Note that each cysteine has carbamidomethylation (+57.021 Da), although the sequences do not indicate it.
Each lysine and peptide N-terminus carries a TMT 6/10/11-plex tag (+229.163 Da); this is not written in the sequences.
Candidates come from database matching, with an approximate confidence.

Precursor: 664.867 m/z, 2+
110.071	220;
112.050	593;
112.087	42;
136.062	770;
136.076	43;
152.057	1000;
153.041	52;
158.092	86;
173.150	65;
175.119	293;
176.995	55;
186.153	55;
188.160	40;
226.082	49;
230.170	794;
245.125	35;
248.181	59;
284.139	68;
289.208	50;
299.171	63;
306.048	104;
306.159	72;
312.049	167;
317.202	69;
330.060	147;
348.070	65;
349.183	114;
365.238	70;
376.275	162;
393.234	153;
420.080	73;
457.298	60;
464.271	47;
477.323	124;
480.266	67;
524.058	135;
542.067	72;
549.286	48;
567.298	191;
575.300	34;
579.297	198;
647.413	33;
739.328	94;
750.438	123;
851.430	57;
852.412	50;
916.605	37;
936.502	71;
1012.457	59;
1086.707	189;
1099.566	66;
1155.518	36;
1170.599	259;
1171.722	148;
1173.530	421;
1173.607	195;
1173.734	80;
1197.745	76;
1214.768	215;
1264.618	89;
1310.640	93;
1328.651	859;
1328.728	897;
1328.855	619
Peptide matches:
1. YADCITK 90%
Mods: only the fixed ones; Elemental formula: C53[13C]8H99N11[15N]2O17S; Matched intensity: 25%; Bonds covered: 6 of 6; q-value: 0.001; Measured neutral mass: 1327.719 Da
Peak labels: 376.275 [y1]; 477.323 [y2]; 750.438 [y4]; 936.502 [y6]; 393.234 [b1]; 464.271 [b2]; 579.297 [b3]; 739.328 [b4]; 852.412 [b5]; 365.238 [a1]; 1328.728 [p]; 136.076 [immonium Y]; 230.170 [tag ion]

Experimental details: The sample was obtained from Homo sapiens. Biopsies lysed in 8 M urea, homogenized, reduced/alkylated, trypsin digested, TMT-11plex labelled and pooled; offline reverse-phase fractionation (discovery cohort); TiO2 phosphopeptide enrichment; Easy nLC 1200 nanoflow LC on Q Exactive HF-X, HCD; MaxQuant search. Cleaved with trypsin. Acquisition instrument: Q Exactive HF-X. The peak lists were processed by MaxQuant, which moves fragments of known charge to their 1+ m/z.